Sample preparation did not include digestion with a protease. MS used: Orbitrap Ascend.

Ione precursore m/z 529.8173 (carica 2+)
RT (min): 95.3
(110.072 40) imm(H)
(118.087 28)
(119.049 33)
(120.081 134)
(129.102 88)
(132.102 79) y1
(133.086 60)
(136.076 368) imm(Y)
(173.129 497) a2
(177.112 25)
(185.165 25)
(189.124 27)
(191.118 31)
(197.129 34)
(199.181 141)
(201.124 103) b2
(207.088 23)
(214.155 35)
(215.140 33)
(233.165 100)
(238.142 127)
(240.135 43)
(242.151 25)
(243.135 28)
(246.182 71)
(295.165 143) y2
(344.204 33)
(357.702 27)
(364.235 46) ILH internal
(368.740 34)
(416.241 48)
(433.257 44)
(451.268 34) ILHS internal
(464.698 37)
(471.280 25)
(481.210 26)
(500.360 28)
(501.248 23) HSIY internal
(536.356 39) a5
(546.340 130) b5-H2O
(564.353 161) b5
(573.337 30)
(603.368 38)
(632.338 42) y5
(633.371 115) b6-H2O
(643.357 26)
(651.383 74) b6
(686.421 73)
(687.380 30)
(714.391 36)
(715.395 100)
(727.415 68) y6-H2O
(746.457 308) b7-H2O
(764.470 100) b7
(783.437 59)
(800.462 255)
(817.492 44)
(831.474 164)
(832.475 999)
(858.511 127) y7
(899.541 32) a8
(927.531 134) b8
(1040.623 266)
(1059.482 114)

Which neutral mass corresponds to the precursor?
The neutral mass is 1057.620 Da, from (m/z − 1.00728) × 2.

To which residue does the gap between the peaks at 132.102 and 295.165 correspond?
For a gap of 163.063, the match is tyrosine (Y), with residue mass 163.063.

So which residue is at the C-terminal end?
Leucine or isoleucine (L/I)

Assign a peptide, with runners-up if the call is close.
TVILHSIYL
Est. probability: 0.99

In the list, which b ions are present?
b2, b5, b6, b7 and b8.